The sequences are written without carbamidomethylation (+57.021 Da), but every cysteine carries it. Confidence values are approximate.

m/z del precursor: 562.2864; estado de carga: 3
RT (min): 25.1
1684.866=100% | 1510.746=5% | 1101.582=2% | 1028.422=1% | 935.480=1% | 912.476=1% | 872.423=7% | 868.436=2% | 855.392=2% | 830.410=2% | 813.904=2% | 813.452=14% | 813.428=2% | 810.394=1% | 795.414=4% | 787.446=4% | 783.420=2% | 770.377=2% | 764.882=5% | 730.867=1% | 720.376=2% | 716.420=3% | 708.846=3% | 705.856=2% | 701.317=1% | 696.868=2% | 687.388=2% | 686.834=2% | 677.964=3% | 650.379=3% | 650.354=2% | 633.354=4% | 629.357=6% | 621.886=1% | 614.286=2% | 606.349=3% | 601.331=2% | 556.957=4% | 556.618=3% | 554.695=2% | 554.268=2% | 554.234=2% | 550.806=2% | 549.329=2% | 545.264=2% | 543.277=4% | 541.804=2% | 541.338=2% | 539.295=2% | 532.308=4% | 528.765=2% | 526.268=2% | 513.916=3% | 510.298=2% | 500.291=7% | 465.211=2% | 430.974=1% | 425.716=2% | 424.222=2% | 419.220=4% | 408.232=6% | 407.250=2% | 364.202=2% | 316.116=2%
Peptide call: RLTEEAGDYTAFRR, 0.99
Formula: C72H113N23O24; Precursor error: +2.7 ppm; Share of listed intensity explained: 54%
Matched peaks:
- 1684.866: precursor
- 500.291: b4
- 872.423: b8
- 1510.746: b13
- 764.882: y13^2+
- 633.354: y5-17
- 556.957: precursor-17^3+ M+1
- 532.308: y4-17
- 556.618: precursor-17^3+
- 650.379: y5
- 549.329: y4
- 855.392: b8-17
- 813.428: y6
- 528.765: y9^2+

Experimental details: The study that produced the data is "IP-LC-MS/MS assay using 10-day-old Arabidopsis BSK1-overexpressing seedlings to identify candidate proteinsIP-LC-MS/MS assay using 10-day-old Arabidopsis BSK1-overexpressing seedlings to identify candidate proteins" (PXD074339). The sample analysed here came from Arabidopsis thaliana. Seedling proteins extracted in sucrose/Tris buffer, anti-GFP magnetic bead immunoprecipitation, DTT reduction, iodoacetamide alkylation, trypsin digestion; Easy-nLC 1200 coupled to timsTOF Pro LC-MS/MS. Sample conditions: material: seedlings; time: 10 days; extract: anti-GFP immunoprecipitation. Digestion enzyme: trypsin. Acquisition details: instrument timsTOF Pro, fragmentation CID.